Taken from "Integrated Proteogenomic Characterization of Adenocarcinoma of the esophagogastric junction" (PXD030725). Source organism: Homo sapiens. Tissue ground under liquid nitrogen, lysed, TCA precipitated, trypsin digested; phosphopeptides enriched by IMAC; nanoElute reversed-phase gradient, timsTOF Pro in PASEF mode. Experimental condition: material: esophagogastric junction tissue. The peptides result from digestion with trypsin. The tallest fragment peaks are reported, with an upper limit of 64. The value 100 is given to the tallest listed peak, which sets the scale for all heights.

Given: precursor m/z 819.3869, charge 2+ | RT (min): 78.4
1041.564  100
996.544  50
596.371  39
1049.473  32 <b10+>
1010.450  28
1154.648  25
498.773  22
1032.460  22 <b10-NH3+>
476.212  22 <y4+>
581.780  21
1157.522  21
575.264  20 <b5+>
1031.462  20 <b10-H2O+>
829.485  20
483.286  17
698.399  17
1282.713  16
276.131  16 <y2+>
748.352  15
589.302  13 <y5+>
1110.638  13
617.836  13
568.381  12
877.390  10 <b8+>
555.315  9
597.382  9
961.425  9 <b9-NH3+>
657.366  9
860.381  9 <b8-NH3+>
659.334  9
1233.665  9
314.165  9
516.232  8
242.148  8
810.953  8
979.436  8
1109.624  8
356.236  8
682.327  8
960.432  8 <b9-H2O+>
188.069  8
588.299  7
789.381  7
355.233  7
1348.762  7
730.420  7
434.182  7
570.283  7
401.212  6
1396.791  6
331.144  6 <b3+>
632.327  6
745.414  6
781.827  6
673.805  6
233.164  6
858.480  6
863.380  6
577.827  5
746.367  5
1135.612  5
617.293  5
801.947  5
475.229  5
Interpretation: AVC(cam)MLSNTTAIAEAW
Confidence in the match: strong, 90%
Runners-up: nothing close
PTMs: carbamidomethylation on C3
Elemental formula: C70H112N18O23S2
Calculated mass: 1636.7589 Da
Neutral mass: 1636.759 Da
Cleavage: one end was not made by the enzyme
Order not shown by the fragments: A1-C3, M4-L5, S6-T8, T9-A10, A12-E13, A14-W15